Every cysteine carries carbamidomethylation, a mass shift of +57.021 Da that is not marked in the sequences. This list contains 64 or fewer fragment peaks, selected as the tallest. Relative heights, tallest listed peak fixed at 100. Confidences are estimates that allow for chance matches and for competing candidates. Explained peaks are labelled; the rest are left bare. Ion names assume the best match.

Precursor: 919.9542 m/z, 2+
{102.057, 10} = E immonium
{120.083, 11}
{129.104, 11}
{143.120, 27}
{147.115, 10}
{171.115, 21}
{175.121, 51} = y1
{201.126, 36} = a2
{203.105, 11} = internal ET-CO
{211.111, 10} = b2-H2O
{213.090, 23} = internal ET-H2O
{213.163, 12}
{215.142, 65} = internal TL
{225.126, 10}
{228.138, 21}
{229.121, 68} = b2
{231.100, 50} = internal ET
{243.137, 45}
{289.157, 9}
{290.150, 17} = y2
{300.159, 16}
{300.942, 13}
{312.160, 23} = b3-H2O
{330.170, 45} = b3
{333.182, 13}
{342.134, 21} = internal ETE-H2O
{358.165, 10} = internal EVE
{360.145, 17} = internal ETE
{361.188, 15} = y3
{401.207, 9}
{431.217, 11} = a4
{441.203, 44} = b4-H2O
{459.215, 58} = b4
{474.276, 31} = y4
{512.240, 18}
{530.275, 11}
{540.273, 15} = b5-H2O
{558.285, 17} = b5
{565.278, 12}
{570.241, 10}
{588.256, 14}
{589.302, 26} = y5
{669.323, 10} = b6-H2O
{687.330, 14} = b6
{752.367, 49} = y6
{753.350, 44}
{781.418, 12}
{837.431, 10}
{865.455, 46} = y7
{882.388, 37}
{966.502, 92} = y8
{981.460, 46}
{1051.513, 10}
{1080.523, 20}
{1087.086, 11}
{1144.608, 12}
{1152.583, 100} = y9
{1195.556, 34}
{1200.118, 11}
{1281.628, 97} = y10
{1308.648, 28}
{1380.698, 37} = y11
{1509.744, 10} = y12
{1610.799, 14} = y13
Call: VETEVEWTLYDLADR
Certainty: firm
Monoisotopic mass: 1837.8734 Da | Share of listed intensity explained: 67% | Bond coverage: 13 of 14 | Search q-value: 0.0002 | Source protein: Glutamate decarboxylase (RAK27_01765, A0AAW9K1S3) | Protein positions: 383-397 | Protein's organism: Carnobacterium maltaromaticum | Order not fixed by the main ion series: V1-E2
Likely co-fragmented peptide: GIETELDVVEGMQFDR (2+), giving 171.115 -> b2 | 300.159 -> b3 | 401.207 -> b4 | 565.278 -> y4 | 753.350 -> y6 | 882.388 -> y7 | 981.460 -> y8 | 1080.523 -> y9 | 1195.556 -> y10 | 1308.648 -> y11

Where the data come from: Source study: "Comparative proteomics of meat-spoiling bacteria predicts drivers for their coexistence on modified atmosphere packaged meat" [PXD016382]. Proteolysis: trypsin. The mass spectrometer used was Q Exactive HF-X, with HCD as the fragmentation method.